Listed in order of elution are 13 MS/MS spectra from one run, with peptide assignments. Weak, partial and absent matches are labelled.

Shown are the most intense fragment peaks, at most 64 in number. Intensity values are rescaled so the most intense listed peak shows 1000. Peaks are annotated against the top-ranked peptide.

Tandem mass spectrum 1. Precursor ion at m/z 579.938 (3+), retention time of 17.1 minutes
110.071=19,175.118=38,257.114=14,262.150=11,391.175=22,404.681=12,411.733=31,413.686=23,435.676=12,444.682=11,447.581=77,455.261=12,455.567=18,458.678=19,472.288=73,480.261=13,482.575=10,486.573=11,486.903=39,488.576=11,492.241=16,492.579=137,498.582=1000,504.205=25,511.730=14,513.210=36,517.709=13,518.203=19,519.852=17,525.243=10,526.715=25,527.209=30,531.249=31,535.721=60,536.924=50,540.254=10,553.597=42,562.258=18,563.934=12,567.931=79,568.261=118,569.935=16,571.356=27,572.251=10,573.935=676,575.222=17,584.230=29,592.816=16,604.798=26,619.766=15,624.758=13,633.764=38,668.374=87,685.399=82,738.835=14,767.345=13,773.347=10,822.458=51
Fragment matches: 175.118 (y1+) | 262.150 (y2+) | 472.288 (y4+) | 571.356 (y5+) | 685.399 (y6+) | 822.458 (y7+) | 411.733 (y7++) | 480.261 (y8++) | 592.816 (y10++) | 447.581 (y11+++) | 458.678 (b7++) | 527.209 (b8++) | 584.230 (b9++) | 633.764 (b10++) | 738.835 (b12++) | 455.261 (y4-NH3+) | 668.374 (y6-NH3+) | 518.203 (b8-H2O++) | 575.222 (b9-H2O++) | 624.758 (b10-H2O++) | 773.347 (b13-H2O++) | 573.935 (parent-H2O+++) | 110.071 (imm(H))
Top hit: EDERPQHHNVPLSR + an aluminium ion in place of three protons (+23.958 Da) (site open) (confidence 0.90)
Observed mass: 1736.792 Da

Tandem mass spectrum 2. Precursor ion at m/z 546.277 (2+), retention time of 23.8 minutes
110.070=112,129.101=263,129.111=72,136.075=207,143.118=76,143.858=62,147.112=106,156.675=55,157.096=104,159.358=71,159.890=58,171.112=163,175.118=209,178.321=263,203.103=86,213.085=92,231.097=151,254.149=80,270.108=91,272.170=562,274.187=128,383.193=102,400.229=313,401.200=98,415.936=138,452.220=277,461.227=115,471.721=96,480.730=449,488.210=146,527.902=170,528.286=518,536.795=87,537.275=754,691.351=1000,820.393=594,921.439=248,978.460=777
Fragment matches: 175.118 (y1+) | 272.170 (y2+) | 400.229 (y3+) | 528.286 (y4+) | 691.351 (y5+) | 921.439 (y7+) | 461.227 (y7++) | 978.460 (y8+) | 171.112 (b2+) | 401.200 (b4+) | 452.220 (y7-H2O++) | 480.730 (y8-H2O++) | 254.149 (b3-H2O+) | 383.193 (b4-H2O+) | 143.118 (a2+) | 537.275 (parent-H2O++) | 203.103 (internal-TQ(deam)-CO) | 213.085 (internal-TQ(deam)-H2O) | 231.097 (internal-TQ(deam)) | 136.075 (imm(Y))
Top hit: LGTQ(deam)YQQPR (confidence 0.99)
Modifications: deamidation on Q4; Bonds covered: 7 of 8; Observed mass: 1090.539 Da; Stretches of unproven order: T3-Q4

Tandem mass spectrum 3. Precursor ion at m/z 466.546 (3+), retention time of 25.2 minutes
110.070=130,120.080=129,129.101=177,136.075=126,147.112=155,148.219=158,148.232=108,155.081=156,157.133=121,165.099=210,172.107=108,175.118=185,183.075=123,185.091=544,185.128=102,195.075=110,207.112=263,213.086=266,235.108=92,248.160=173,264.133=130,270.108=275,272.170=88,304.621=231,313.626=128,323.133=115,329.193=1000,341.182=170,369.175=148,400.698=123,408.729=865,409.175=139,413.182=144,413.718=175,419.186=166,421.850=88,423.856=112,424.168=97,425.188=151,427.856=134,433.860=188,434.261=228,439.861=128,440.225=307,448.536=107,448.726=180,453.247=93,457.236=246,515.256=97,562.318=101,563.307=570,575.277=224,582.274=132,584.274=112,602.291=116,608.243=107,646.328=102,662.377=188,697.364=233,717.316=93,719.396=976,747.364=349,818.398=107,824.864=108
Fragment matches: no assignments
Top hit: no confident match
Observed mass: 1396.616 Da

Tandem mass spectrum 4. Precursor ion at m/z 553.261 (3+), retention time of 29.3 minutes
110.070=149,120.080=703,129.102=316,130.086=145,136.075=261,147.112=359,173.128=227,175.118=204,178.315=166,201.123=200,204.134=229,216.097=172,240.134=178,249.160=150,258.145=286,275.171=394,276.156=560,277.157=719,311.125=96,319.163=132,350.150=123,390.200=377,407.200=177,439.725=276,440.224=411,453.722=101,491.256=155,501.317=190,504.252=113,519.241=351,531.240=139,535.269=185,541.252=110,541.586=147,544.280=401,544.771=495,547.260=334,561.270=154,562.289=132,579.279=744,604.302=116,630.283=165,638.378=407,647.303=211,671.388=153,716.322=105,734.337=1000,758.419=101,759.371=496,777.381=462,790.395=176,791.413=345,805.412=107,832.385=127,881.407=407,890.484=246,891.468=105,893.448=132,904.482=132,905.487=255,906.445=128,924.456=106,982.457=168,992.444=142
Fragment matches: 147.112 (y1+) | 319.163 (y3+) | 390.200 (y4+) | 519.241 (y5+) | 647.303 (y6+) | 734.337 (y7+) | 881.407 (y8+) | 982.457 (y9+) | 579.279 (b5+) | 777.381 (b7+) | 924.456 (b8+) | 129.102 (y1-H2O+) | 130.086 (y1-NH3+) | 630.283 (y6-NH3+) | 716.322 (y7-H2O+) | 561.270 (b5-H2O+) | 759.371 (b7-H2O+) | 906.445 (b8-H2O+) | 453.722 (b8-H2O++) | 547.260 (parent-H2O+++) | 216.097 (internal-SQ) | 120.080 (imm(F)) | 136.075 (imm(Y))
Top hit: KYESAPTFSQEAGDK (confidence 0.99)
Modifications: none; Bonds covered: 9 of 14; Observed mass: 1656.761 Da; Peptide ends: one end was not made by the enzyme; Stretches of unproven order: K1-A5, G13-D14

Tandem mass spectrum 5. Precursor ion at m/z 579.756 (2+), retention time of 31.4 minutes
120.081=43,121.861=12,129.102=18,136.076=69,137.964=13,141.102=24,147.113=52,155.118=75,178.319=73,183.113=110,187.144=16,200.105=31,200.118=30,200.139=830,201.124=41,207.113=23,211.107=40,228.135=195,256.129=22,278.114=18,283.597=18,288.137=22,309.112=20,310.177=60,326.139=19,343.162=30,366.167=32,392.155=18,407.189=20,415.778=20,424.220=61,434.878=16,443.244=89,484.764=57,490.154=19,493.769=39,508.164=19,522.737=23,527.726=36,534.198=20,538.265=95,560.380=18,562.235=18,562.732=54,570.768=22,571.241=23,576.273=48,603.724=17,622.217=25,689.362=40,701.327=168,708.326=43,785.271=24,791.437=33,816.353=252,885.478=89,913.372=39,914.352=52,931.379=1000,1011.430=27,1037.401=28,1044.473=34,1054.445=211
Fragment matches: 147.113 (y1+) | 310.177 (y2+) | 424.220 (y3+) | 538.265 (y4+) | 701.327 (y5+) | 816.353 (y6+) | 931.379 (y7+) | 1044.473 (y8+) | 522.737 (y8++) | 228.135 (b2+) | 343.162 (b3+) | 129.102 (y1-H2O+) | 407.189 (y3-NH3+) | 913.372 (y7-H2O+) | 914.352 (y7-NH3+) | 211.107 (b2-NH3+) | 326.139 (b3-NH3+) | 200.139 (a2+) | 571.241 (parent-NH3++) | 278.114 (internal-YN) | 392.155 (internal-YNN) | 136.076 (imm(Y))
Top hit: NLDDYNNYK (confidence 0.99)
Modifications: none; Bonds covered: 8 of 8; Observed mass: 1157.497 Da; Peptide ends: one end was not made by the enzyme; Stretches of unproven order: none

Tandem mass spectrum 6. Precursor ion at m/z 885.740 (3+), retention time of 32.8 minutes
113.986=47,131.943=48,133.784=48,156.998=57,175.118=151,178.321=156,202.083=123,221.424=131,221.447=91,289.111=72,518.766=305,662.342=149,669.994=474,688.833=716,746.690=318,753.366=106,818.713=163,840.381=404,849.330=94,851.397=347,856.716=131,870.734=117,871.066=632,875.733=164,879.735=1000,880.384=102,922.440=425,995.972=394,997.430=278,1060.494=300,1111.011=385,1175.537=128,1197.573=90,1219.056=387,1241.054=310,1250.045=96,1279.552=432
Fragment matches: 175.118 (y1+) | 662.342 (y6+) | 518.766 (y9++) | 688.833 (y12++) | 753.366 (y13++) | 818.713 (y22+++) | 202.083 (b2+) | 289.111 (b3+) | 1279.552 (b12+) | 997.430 (b18++) | 1241.054 (b23++) | 851.397 (y15-NH3++) | 922.440 (y17-NH3++) | 995.972 (y18-NH3++) | 1060.494 (y19-NH3++) | 1111.011 (y20-NH3++) | 1175.537 (y21-NH3++) | 1219.056 (y22-NH3++) | 849.330 (b8-NH3+) | 879.735 (parent-H2O+++)
Top hit: SNSETEFAAGREPNEMSRPTTSTR (confidence 0.90)
Modifications: none; Bonds covered: 7 of 23; Observed mass: 2654.198 Da; Peptide ends: one end was not made by the enzyme; Stretches of unproven order: S1-N2, E4-R11, P13-E15, M16-R18, P19-T23

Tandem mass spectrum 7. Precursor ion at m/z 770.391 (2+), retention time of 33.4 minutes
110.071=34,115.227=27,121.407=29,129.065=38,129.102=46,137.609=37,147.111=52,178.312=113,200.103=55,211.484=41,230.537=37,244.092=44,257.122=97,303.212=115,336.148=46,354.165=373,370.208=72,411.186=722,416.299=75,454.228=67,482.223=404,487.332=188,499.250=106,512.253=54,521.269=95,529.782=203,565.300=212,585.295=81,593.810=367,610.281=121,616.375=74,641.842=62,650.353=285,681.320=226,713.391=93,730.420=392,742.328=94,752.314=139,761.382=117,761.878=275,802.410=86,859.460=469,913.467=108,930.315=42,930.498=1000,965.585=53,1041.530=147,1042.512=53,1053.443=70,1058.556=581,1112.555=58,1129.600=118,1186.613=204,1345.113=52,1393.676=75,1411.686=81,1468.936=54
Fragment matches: 147.111 (y1+) | 303.212 (y2+) | 416.299 (y3+) | 487.332 (y4+) | 616.375 (y5+) | 730.420 (y6+) | 859.460 (y7+) | 930.498 (y8+) | 1058.556 (y9+) | 529.782 (y9++) | 1129.600 (y10+) | 565.300 (y10++) | 1186.613 (y11+) | 593.810 (y11++) | 650.353 (y12++) | 354.165 (b3+) | 411.186 (b4+) | 482.223 (b5+) | 610.281 (b6+) | 681.320 (b7+) | 1053.443 (b10+) | 1393.676 (b13+) | 129.102 (y1-H2O+) | 713.391 (y6-NH3+) | 913.467 (y8-NH3+) | 1041.530 (y9-NH3+) | 521.269 (y9-NH3++) | 585.295 (y11-NH3++) | 641.842 (y12-NH3++) | 454.228 (a5+) | 761.382 (parent-H2O++) | 761.878 (parent-NH3++) | 129.065 (internal-GA) | 200.103 (internal-AQ) | 244.092 (internal-EN) | 257.122 (internal-GAQ) | 370.208 (internal-LGAQ)
Top hit: (pyro)-EELGAQAENEALRK (confidence 0.75)
Observed mass: 1538.767 Da

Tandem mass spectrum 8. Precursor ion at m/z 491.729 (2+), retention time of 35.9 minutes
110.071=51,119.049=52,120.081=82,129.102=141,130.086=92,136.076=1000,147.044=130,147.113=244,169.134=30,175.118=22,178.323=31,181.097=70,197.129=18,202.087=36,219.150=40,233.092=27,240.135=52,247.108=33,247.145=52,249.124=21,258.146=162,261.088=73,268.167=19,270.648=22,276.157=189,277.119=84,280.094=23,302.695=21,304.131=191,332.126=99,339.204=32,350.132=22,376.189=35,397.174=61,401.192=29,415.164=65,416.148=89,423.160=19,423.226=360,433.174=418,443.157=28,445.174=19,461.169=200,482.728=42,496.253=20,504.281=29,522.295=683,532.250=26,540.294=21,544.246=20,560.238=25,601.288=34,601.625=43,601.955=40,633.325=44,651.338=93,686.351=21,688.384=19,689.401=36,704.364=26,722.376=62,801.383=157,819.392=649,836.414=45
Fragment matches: 147.113 (y1+) | 276.157 (y2+) | 423.226 (y3+) | 522.295 (y4+) | 651.338 (y5+) | 722.376 (y6+) | 819.392 (y7+) | 261.088 (b2+) | 332.126 (b3+) | 461.169 (b4+) | 560.238 (b5+) | 129.102 (y1-H2O+) | 130.086 (y1-NH3+) | 258.146 (y2-H2O+) | 504.281 (y4-H2O+) | 633.325 (y5-H2O+) | 704.364 (y6-H2O+) | 801.383 (y7-H2O+) | 401.192 (y7-H2O++) | 443.157 (b4-H2O+) | 233.092 (a2+) | 304.131 (a3+) | 433.174 (a4+) | 482.728 (parent-H2O++) | 219.150 (internal-VF-CO) | 247.145 (internal-VF) | 249.124 (internal-FE-CO) | 277.119 (internal-FE) | 376.189 (internal-EVF) | 397.174 (internal-N(-nh3)AEV) | 120.081 (imm(F)) | 136.076 (imm(Y))
Top hit: YN(-nh3)AEVFEK (confidence 0.75)
Observed mass: 981.443 Da

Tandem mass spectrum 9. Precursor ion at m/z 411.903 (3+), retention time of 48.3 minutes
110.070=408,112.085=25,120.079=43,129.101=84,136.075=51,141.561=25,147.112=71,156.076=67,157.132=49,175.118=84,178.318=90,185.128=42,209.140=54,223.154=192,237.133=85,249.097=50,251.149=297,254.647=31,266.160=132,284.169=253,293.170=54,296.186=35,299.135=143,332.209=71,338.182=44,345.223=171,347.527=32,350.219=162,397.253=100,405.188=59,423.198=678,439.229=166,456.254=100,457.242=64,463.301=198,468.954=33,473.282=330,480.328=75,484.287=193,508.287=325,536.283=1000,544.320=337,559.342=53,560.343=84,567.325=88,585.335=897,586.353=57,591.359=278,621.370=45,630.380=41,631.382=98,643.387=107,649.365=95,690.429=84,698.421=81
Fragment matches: 147.112 (y1+) | 284.169 (y2+) | 397.253 (y3+) | 484.287 (y4+) | 585.335 (y5+) | 293.170 (y5++) | 698.421 (y6+) | 251.149 (b2+) | 423.198 (b4+) | 536.283 (b5+) | 649.365 (b6+) | 129.101 (y1-H2O+) | 266.160 (y2-H2O+) | 567.325 (y5-H2O+) | 405.188 (b4-H2O+) | 223.154 (a2+) | 508.287 (a5+) | 621.370 (a6+) | 338.182 (internal-SLH) | 439.229 (internal-TSLH) | 110.070 (imm(H))
Top hit: HIGDIITSLHK (confidence 0.99)
Modifications: none; Bonds covered: 8 of 10; Observed mass: 1232.687 Da; Peptide ends: one end was not made by the enzyme; Stretches of unproven order: H1-I2, G3-D4

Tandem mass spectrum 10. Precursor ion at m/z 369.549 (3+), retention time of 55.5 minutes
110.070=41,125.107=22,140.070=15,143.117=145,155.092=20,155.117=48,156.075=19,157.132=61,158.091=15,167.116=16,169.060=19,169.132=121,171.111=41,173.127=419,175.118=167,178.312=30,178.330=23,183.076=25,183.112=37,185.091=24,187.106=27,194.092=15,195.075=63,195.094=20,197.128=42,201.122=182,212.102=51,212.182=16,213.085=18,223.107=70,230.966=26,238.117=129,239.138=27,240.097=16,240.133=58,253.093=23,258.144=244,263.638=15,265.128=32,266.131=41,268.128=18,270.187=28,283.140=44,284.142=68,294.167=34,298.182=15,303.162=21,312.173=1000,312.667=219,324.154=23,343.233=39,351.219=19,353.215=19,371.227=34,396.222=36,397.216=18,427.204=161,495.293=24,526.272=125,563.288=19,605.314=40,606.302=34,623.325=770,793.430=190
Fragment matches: 175.118 (y1+) | 312.173 (y2+) | 427.204 (y3+) | 526.272 (y4+) | 263.638 (y4++) | 623.325 (y5+) | 793.430 (y7+) | 397.216 (y7++) | 201.122 (b2+) | 371.227 (b4+) | 158.091 (y1-NH3+) | 294.167 (y2-H2O+) | 605.314 (y5-H2O+) | 606.302 (y5-NH3+) | 303.162 (y5-H2O++) | 183.112 (b2-H2O+) | 353.215 (b4-H2O+) | 173.127 (a2+) | 343.233 (a4+) | 143.117 (internal-IG-CO) | 169.132 (internal-PV-CO) | 171.111 (internal-IG) | 197.128 (internal-PV) | 240.133 (internal-SIG-H2O) | 253.093 (internal-DH) | 258.144 (internal-SIG) | 110.070 (imm(H))
Top hit: LSIGIPVDHR (confidence 0.99)
Modifications: none; Bonds covered: 8 of 9; Observed mass: 1105.625 Da; Peptide ends: one end was not made by the enzyme; Stretches of unproven order: L1-S2

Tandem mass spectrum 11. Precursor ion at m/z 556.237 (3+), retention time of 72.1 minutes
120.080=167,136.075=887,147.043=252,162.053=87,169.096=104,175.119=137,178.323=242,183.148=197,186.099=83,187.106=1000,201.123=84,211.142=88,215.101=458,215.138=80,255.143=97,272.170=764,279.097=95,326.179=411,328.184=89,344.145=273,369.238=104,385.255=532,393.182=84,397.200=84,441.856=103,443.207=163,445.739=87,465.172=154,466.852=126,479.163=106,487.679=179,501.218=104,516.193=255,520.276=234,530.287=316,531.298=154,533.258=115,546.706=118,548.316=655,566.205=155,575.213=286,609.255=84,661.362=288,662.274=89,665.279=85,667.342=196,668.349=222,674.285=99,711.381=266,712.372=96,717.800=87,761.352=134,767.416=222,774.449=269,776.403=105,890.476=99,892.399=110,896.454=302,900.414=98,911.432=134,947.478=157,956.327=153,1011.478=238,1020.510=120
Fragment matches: 175.119 (y1+) | 272.170 (y2+) | 385.255 (y3+) | 548.316 (y4+) | 711.381 (y5+) | 662.274 (y10++) | 441.856 (y10+++) | 215.101 (b2+) | 344.145 (b3+) | 956.327 (b8+) | 255.143 (y2-NH3+) | 531.298 (y4-NH3+) | 717.800 (y11-H2O++) | 187.106 (a2+) | 183.148 (internal-PL-CO) | 211.142 (internal-PL) | 136.075 (imm(Y))
Top hit: DVEPLYGEYYLPR plus an iron(III) ion in place of three protons (+52.911 Da), site not determined (confidence 0.90)
Observed mass: 1665.689 Da

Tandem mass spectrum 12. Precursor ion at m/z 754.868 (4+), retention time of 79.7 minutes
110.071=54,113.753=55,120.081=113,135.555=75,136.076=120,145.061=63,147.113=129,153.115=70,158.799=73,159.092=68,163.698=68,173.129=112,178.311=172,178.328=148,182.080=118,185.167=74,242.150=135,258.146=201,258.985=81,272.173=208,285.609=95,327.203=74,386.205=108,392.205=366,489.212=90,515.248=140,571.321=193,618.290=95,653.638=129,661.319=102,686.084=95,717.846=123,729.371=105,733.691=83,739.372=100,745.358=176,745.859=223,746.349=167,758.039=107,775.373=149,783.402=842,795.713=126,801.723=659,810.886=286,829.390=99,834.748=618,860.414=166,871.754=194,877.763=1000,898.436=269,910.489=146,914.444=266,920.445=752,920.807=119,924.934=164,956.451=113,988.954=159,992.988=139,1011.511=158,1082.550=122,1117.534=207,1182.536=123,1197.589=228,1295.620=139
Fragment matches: 272.173 (y2+) | 571.321 (y5+) | 783.402 (y7+) | 392.205 (y7++) | 898.436 (y8+) | 1011.511 (y9+) | 1082.550 (y10+) | 1197.589 (y11+) | 992.988 (y18++) | 758.039 (y20+++) | 801.723 (y21+++) | 834.748 (y22+++) | 877.763 (y23+++) | 920.445 (y24+++) | 145.061 (b2+) | 258.146 (b3+) | 386.205 (b4+) | 515.248 (b5+) | 745.358 (b7+) | 1117.534 (b20++) | 242.150 (internal-LQ) | 110.071 (imm(H))
Top hit: SGLQEVMMRPPDLN(deam)HLDALDPDAVEPR (confidence 0.90)
Modifications: deamidation on N14; Bonds covered: 14 of 26; Observed mass: 3015.443 Da; Stretches of unproven order: S1-G2, M8-R9, P10-L16, P21-D22, A23-E25, P26-R27

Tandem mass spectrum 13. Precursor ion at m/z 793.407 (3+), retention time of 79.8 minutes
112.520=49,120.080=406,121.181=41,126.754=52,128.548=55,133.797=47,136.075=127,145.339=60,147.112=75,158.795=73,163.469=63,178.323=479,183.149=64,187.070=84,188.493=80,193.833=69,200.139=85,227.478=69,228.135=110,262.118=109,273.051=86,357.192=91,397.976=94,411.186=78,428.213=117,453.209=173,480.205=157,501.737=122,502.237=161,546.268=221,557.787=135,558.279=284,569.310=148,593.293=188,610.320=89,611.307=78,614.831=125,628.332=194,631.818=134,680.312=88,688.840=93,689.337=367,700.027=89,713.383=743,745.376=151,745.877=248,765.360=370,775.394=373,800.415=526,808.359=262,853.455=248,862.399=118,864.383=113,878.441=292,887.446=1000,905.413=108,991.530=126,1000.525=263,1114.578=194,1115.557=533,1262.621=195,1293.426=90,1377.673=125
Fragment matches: 147.112 (y1+) | 713.383 (y7+) | 357.192 (y7++) | 800.415 (y8+) | 887.446 (y9+) | 1000.525 (y10+) | 1114.578 (y11+) | 557.787 (y11++) | 808.359 (b6+) | 905.413 (b7+) | 453.209 (b7++) | 501.737 (b8++) | 1115.557 (b9+) | 558.279 (b9++) | 1262.621 (b10+) | 631.818 (b10++) | 688.840 (b11++) | 745.376 (b12++) | 200.139 (y2-H2O+) | 680.312 (b11-NH3++) | 228.135 (internal-NL) | 262.118 (internal-FN) | 546.268 (internal-PREY) | 569.310 (internal-PPLFN) | 120.080 (imm(F)) | 136.075 (imm(Y)) | 502.237 (b8++ iso1) | 689.337 (b11++ iso1) | 745.877 (b12++ iso1)
Top hit: FDPREYPPLFNLSSPPDSVAK picked at isotope +2 (confidence 0.90)
Modifications: none; Bonds covered: 10 of 20; Observed mass: 2377.199 Da (M+2 peak); Stretches of unproven order: F1-Y6, P15-A20

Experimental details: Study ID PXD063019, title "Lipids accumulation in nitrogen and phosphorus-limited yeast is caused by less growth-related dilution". The study covers Yarrowia lipolytica and Rhodotorula toruloides. Conditions of this sample: strain: IFO0880; material: cells; method: label-free data-dependent acquisition, Orbitrap Fusion Lumos. Proteins were subjected to digestion with trypsin. Frag. method: HCD.